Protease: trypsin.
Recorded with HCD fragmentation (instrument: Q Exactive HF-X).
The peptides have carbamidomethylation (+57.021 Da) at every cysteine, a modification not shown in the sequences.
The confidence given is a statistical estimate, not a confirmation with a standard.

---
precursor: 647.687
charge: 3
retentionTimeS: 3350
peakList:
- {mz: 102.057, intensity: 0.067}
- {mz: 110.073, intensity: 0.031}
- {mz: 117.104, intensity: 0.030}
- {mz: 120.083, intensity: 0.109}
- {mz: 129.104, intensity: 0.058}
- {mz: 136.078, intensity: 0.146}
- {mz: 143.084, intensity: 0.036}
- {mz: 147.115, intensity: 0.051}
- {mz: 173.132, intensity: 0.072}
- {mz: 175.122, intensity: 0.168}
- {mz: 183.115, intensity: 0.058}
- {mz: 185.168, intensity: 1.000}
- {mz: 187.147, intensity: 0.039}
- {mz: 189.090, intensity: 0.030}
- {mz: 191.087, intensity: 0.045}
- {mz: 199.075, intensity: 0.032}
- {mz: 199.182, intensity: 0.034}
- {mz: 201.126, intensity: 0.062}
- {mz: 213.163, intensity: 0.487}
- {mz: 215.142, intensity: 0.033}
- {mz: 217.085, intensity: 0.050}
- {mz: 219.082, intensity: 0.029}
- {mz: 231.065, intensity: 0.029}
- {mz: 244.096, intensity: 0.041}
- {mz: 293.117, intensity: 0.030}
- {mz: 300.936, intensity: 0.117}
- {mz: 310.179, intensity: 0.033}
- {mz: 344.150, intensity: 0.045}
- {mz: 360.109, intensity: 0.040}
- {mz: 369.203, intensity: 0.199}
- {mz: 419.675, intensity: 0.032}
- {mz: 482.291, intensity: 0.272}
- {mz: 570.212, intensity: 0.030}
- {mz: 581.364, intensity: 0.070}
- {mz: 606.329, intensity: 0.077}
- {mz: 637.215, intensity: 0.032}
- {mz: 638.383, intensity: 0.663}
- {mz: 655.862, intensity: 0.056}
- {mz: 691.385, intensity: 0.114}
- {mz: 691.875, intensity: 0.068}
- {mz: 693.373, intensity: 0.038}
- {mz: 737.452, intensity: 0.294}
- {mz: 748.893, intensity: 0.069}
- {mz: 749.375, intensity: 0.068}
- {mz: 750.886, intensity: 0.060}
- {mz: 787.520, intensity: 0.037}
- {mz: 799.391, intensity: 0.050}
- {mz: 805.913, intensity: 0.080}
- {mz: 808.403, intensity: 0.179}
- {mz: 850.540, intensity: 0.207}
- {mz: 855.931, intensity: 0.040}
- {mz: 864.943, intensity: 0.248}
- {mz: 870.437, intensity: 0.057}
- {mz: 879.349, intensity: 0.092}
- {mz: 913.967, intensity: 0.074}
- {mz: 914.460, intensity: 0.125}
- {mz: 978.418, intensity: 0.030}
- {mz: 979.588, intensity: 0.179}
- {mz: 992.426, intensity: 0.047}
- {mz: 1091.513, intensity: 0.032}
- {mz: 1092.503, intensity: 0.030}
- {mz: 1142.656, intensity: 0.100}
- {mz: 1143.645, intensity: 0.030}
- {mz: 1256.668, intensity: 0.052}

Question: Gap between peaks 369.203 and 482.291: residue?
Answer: Gap of 113.088 observed, consistent with residue mass 113.084 for leucine or isoleucine (L/I).

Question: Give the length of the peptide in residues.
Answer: Peptide length = 17 residues.

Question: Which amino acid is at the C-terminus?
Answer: It is arginine (R).

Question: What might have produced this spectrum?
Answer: {"LVLN[+0.9840]DENYELVGVLGHR": "98%"}

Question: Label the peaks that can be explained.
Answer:
- a2+, 185.168
- y6+, 638.383
- b2+, 213.163
- y7+, 737.452
- y4+, 482.291
- y15++, 864.943
- y8+, 850.540
- y3+, 369.203
- y9+, 979.588
- y14++, 808.403
- y1+, 175.122
- imm(Y), 136.078
- y10+, 1142.656
- y5+, 581.364
- imm(E), 102.057
- y13++, 750.886
- b7+, 799.391
- int. LN[+0.9840]D, 344.150
- int. EN, 244.096
- y15-H2O++, 855.931
- int. N[+0.9840]DE, 360.109
- y12++, 693.373
- b9+, 1091.513
- imm(H), 110.073
- int. YE, 293.117
- int. N[+0.9840]D, 231.065

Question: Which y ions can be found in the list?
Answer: y1, y3, y4, y5, y6, y7, y8, y9, y10, y12, y13, y14 and y15.

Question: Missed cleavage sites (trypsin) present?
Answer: Zero missed sites.

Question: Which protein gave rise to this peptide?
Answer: 4-hydroxy-tetrahydrodipicolinate reductase (dapB, A0A291KI08, Brochothrix thermosphacta), residues 23 to 39.